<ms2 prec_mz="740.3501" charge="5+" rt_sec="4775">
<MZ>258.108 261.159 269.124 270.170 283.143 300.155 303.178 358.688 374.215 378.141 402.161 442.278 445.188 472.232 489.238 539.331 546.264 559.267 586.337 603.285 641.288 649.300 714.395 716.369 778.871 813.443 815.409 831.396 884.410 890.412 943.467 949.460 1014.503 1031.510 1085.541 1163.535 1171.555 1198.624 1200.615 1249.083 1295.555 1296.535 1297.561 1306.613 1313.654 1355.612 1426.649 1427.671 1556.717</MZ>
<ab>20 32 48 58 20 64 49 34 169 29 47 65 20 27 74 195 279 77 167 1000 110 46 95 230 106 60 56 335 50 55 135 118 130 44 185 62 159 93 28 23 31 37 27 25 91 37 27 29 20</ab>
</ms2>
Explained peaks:
- 303.18: y3
- 374.22: y4
- 489.24: y5
- 546.26: y6
- 603.29: y7
- 716.37: y8
- 358.69: y8++
- 831.40: y9
- 1031.51: y11
- 300.16: b3
- 815.41: b7
- 943.47: b8
- 472.23: b8++
- 1014.50: b9
- 1085.54: b10
- 1198.62: b11
- 1313.65: b12
- 778.87: b14++
- 949.46: b18++
- 1171.56: b22++
- 258.11: int(EAG)
- 269.12: int(PGN)
Sequence: ADLMDRLQAALDNEAGGRPAM[Oxidation]EPGNGSLDLGGDAAGR (prob. 0.98)
Modifications: oxidation on M21
Chemical formula: C149H245N49O57S2
Precursor error: -2.1 ppm
Bond coverage: 18 of 36
Measured neutral mass: 3696.714 Da

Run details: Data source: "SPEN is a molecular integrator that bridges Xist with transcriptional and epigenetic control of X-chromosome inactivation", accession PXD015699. In terms of species, the sample is from Mus musculus. Experimental condition: material: nuclear extract; extract: GFP-trap immunoprecipitate. Digestion enzyme: trypsin. Acquisition: HCD on Q Exactive HF-X.